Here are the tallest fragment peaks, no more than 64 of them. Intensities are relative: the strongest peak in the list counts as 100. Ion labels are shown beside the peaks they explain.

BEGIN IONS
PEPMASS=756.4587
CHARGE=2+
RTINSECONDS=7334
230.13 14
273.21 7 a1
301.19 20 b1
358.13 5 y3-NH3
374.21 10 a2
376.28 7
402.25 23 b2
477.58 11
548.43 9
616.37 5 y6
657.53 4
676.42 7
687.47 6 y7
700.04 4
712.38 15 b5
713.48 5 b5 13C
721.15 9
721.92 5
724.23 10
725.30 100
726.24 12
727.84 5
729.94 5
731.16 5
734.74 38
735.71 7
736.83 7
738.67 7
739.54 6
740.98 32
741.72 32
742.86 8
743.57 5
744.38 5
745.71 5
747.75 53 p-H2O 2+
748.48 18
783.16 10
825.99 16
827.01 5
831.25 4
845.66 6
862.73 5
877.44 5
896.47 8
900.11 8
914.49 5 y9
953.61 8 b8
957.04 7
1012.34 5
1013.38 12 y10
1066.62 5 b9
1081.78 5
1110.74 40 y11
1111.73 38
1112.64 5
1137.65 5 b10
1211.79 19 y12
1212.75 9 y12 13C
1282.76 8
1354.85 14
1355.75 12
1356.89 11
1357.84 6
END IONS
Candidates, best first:
* [TMT6plex]-ATPVNLAGLATVR [99%]
PTMs: a TMT 6/10/11-plex tag on the N-terminus; Precursor error: -0.4 ppm; Explained intensity: 31%; Bonds covered: 10 of 12; Protein's organism: Homo sapiens; Observed mass: 1510.903 Da; Residues the ladder does not order: T11-R13

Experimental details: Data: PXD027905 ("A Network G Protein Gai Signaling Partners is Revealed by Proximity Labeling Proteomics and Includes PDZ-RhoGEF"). Species sampled: Homo sapiens. The proteins had been digested by trypsin. Spectra were acquired by CID fragmentation; the instrument was Orbitrap Fusion. Fragment tolerance: 0.5 m/z.